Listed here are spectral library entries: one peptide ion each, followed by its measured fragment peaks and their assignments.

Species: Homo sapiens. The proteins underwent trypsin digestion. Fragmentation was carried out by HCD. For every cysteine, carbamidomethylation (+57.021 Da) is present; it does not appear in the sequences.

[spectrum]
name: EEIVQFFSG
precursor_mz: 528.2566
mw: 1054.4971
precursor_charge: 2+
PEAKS
101.071	45 [Q immonium]
102.055	40 [a1]
103.054	60
120.081	999 [F immonium]
120.085	42
136.076	48
145.060	50 [y2-H2O]
159.091	79
163.071	329 [y2]
195.076	29
201.123	32
207.113	35 [internal FS-CO]
211.144	28
213.087	37
228.134	90 [internal VQ]
231.097	49 [a2]
235.108	64 [internal FS]
241.081	70 [b2-H2O]
243.134	29 [internal EI]
259.092	157 [b2]
267.148	64 [internal FF-CO]
277.118	32
292.128	41 [y3-H2O]
295.143	36 [internal FF]
295.877	29
323.130	30
326.170	45
341.219	58 [internal IVQ]
354.166	77 [b3-H2O]
372.175	90 [b3]
406.158	33
439.195	36 [y4-H2O]
453.233	45 [b4-H2O]
471.243	43 [b4]
493.207	30
599.301	46 [b5]
728.362	37 [b6-H2O]
746.368	44 [b6]
916.554	30
1049.831	32
Estimated probability: 99%

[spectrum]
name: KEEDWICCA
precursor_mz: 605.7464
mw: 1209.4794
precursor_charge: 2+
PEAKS
101.071	71
102.055	76 [E immonium]
104.053	83
110.071	187
116.017	101
120.081	144
129.102	447
130.065	84
130.086	103
133.043	847 [C(cam) immonium]
136.076	194
139.050	88
147.113	175
159.091	155 [W immonium]
178.064	322
183.149	186
215.139	82
232.075	252 [y2-H2O]
233.058	208
250.085	999 [y2]
258.144	73 [b2]
274.121	97 [internal IC]
304.042	89
321.068	296 [internal CC]
387.191	178 [b3]
392.105	131 [y3-H2O]
410.116	500 [y3]
431.153	109 [internal EDW]
456.207	75
484.203	75 [b4-H2O]
502.214	210 [b4]
670.284	74 [b5-H2O]
672.322	80
688.292	493 [b5]
758.858	88
773.386	164 [a6]
783.363	79 [b6-H2O]
801.377	625 [b6]
870.395	84
961.403	216 [b7]
Estimated probability: 99%